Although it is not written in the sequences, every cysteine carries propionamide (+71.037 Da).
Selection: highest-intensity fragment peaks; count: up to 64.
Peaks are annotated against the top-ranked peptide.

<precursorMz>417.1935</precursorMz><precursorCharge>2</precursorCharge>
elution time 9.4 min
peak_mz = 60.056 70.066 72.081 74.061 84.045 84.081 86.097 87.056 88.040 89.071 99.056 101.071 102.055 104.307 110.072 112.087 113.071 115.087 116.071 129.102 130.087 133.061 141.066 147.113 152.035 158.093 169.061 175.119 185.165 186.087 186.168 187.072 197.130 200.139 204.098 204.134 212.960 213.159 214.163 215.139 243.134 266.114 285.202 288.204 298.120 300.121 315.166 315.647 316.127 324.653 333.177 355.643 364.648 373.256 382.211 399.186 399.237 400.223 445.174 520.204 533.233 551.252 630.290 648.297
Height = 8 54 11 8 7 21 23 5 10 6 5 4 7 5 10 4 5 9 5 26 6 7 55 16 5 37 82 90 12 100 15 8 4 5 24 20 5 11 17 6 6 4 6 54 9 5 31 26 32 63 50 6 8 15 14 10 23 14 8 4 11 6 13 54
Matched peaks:
ion	m/z
Imm-P	70.066
Imm-E-H2O	84.045
Imm-K-NH3	84.081
Imm-N	87.056
Imm-E	102.055
y1-H2O	129.102
y1-NH3	130.087
y1	147.113
a2	158.093
b2-NH3	169.061
b2	186.087
internal-EG	187.072
y2	204.134
b3-NH3	266.114
y3-H2O	315.166
y5-H2O++	315.647
internal-PW[+31.9898]	316.127
y5++	324.653
y3	333.177
internal-PW[+31.9898]E	445.174
y4-H2O	533.233
y5-H2O	630.290
y5	648.297
Peptide call: ANPW[+31.9898]EGK (0.90)
PTMs: dioxidation on W4 | Formula: C36H52N10O13 | Calculated monoisotopic mass: 832.3715 Da | Precursor error: +1.1 ppm | Matched intensity: 55% | Bonds covered: 4 of 6 | Protein's organism: Bos taurus | Neutral mass: 832.372 Da

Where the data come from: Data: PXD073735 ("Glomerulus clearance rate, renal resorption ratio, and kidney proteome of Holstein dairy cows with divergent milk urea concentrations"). Organism: Bos taurus. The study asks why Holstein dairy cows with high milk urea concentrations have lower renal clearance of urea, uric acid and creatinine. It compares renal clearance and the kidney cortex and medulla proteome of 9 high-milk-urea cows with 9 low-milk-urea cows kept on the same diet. The sample: strain: German Holstein; material: kidney cortex and medulla; medium: total mixed ration, 15% crude protein. Digestion of the proteins employed trypsin. Measurements were performed with Q Exactive HF as the instrument.